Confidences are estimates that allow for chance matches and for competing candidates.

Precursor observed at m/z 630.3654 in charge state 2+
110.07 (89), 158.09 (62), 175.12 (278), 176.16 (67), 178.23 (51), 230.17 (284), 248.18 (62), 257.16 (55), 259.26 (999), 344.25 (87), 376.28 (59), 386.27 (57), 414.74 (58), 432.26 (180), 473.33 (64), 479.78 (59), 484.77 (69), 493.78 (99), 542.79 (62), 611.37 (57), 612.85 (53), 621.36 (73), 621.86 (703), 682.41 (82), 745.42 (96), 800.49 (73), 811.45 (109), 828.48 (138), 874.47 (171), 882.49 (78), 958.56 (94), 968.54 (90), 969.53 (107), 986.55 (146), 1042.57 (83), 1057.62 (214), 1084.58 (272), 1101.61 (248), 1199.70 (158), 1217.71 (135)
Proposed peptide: [TMT6plex]-REIAEASVR, high, 99%
PTMs: a TMT 6/10/11-plex tag on the N-terminus
Theoretical neutral mass: 1258.7196 Da
Precursor error: -2.7 ppm
Explained intensity: 53%
Protein match: Histidinol dehydrogenase (hisD, O34651)
Position in protein: 289-297
Precursor neutral mass: 1258.716 Da
Order not shown by the fragments: I3-E5, A6-S7
Assigned peaks: [(158.09, "y1-NH3"), (175.12, "y1"), (230.17, "intact tag"), (257.16, "y2-NH3"), (386.27, "b1"), (414.74, "b5++"), (432.26, "y4"), (484.77, "b7-H2O++"), (493.78, "b7++"), (611.37, "b3-NH3"), (621.36, "parent-H2O++"), (621.86, "parent-NH3++"), (682.41, "b4-NH3"), (745.42, "y7"), (800.49, "a5"), (811.45, "b5-NH3"), (828.48, "b5"), (874.47, "y8"), (882.49, "b6-NH3"), (958.56, "a7"), (968.54, "b7-H2O"), (969.53, "b7-NH3"), (986.55, "b7")]

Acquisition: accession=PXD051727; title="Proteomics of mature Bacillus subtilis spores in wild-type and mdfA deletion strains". The sample was taken from Bacillus subtilis PY79. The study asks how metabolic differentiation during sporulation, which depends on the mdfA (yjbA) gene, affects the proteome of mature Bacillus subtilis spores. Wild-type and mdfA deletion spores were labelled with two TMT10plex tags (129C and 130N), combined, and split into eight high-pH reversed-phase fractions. Cleavage enzyme: trypsin. Acquisition instrument: Orbitrap Fusion.